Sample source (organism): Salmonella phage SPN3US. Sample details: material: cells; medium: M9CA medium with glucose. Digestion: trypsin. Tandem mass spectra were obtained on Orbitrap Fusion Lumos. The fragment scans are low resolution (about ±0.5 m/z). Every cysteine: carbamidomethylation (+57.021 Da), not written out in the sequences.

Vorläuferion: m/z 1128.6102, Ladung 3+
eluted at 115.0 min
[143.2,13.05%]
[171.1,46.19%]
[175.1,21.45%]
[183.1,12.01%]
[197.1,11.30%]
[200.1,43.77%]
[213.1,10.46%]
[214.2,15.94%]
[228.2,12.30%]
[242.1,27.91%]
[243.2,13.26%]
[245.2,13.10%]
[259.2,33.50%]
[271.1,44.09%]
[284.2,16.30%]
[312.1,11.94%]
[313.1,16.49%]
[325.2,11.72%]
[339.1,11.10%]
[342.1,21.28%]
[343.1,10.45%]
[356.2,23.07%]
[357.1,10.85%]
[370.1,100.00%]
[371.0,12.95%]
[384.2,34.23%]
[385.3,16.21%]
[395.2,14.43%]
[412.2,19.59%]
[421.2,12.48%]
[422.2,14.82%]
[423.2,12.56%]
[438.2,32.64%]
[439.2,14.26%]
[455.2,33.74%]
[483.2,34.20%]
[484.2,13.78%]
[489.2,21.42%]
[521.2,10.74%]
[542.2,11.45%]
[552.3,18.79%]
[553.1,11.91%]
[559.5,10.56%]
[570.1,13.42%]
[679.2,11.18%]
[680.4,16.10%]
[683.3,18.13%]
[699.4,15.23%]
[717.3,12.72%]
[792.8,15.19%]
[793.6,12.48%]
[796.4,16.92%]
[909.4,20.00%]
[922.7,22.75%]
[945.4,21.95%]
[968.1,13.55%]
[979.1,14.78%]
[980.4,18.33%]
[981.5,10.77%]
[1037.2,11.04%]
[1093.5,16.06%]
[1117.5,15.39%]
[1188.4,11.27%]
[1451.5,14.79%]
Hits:
1. VAAQIPNGSTLFIDIGTTPEAVAHALLGHSNLR (almost certain)
Mods: none | Elemental formula: C150H243N43O46 | Mass error: +2.7 ppm | Explained intensity: 54% | Measured neutral mass: 3382.809 Da | Order taken from the database: V1-A2, P6-F12, I13-D14, G16-T18, P19-V22, G28-H29, S30-L32
Marked peaks: b2 at 171.1, y1 at 175.1, b3 at 242.1, y4++ at 245.2, y2-NH3 at 271.1, a4 or y6++ at 342.1, b4 at 370.1, b4 13C at 371.0, y3-H2O at 384.2, y8++ or a5 at 455.2, b5 at 483.2, b5 13C at 484.2, y4 at 489.2, a6 at 552.3, y10++ at 559.5, y6 at 683.3, y15++ at 792.8, y7 at 796.4, y8 at 909.4, y18++ at 922.7, y28+++ at 968.1, y19++ at 979.1, y9 at 980.4, y9 13C at 981.5, y21++ at 1093.5, y10 at 1117.5, y11 at 1188.4, y28++ at 1451.5